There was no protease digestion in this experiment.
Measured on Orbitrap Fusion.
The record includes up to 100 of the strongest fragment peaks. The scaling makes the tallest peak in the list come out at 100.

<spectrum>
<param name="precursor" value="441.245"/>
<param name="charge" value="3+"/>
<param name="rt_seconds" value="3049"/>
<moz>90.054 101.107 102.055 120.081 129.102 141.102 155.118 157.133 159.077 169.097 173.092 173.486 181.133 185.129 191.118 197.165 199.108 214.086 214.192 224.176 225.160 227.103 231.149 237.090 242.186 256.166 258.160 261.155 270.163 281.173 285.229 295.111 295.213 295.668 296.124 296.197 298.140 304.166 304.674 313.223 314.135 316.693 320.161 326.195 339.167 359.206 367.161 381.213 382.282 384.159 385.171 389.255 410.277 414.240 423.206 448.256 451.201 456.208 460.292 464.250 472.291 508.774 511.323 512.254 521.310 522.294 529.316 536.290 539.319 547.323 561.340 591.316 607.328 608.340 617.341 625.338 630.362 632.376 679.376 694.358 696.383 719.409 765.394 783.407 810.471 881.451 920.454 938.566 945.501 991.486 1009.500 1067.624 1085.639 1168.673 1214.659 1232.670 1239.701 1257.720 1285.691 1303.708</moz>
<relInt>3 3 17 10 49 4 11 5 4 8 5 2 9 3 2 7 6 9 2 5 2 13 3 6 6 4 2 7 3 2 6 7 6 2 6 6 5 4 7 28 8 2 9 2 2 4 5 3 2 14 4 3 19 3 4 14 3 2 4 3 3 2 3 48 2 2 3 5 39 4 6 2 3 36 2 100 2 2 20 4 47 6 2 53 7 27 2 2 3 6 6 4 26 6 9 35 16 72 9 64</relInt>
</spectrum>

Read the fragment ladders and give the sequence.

From precursor m/z 441.245 and charge 3+, the neutral mass comes to 1320.713 Da.

y series, C-terminal residue first, counted from water plus a proton (19.018):
y1 90.054: +71.036 = A
y2 237.090: +147.036 = M(+15.99)
y3 384.159: +147.069 = F
y4 512.254: +128.095 = K
y5 625.338: +113.084 = L/I
y7 783.407: +158.069 = maybe A + S, or G + T; order not shown
y9 1009.500: +226.093 = maybe E + P; order not shown
Subtract the last y ion from the whole peptide (MH+): 312.22 = tentatively R + R

Start at 1.007 (a proton) and follow the b series from the N-terminus:
b2 242.186: +241.179 = maybe K + L/I; order not shown
b3 313.223: +71.037 = A
b4 410.277: +97.054 = P
b5 539.319: +129.042 = E
b(n) 810.471: +271.152 = a stretch that the mass alone does not identify
b(n) 938.566: +128.095 = K
b(n) 1085.639: +147.073 = F
b(n) 1232.670: +147.031 = M(+15.99)
Taking water and the last b ion from MH+ leaves 71.04 = A

These steps get as far as [241.179 Da]APE[158.069 Da]LKFM[+15.9949]A, leaving the gaps open. Read L as L or I.

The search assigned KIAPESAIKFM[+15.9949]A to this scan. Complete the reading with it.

KI accounts for the 241.179 gap (calc. 241.179).
SA accounts for the 158.069 gap (calc. 158.069).
Total: 1320.711 Da calculated, 1320.713 Da from the precursor.

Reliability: almost certain
Identified fragments:
625.34: y5
783.41: y7
512.25: y4
539.32: b5
608.34: b6-H2O
1232.67: b11
313.22: b3
1085.64: b10
679.38: b7-H2O
410.28: b4
102.06: Imm-E
384.16: y3
448.26: y4-CH4SO
227.10: internal PE
120.08: Imm-F
1214.66: b11-H2O
320.16: y3-CH4SO
169.10: internal AP
314.14: internal PES
304.67: b6-H2O++
261.16: b5-H2O++
295.11: internal FM[+15.9949]
810.47: b8
242.19: b2
991.49: y9-H2O
1168.67: b11-CH4SO
237.09: y2
295.21: b3-H2O
561.34: y5-CH4SO
719.41: y7-CH4SO
296.12: internal PES-H2O
296.20: b3-NH3
199.11: internal PE-CO
285.23: a3
1009.50: y9
157.13: internal IA-CO
173.09: y2-CH4SO
298.14: internal APE
536.29: internal IKFM[+15.9949]
224.18: b2-H2O
385.17: internal APES
1067.62: b10-H2O
159.08: internal SA
423.21: internal KFM[+15.9949]
460.29: internal AIKF
141.10: internal AP-CO
511.32: a5
270.16: b5++
389.26: internal IKF
185.13: internal IA
945.50: y9-CH4SO
90.05: y1
101.11: a1
938.57: b9
522.29: b5-NH3
382.28: a4
765.39: y7-H2O
632.38: y6-CH4SO
225.16: b2-NH3
214.19: a2
521.31: b5-H2O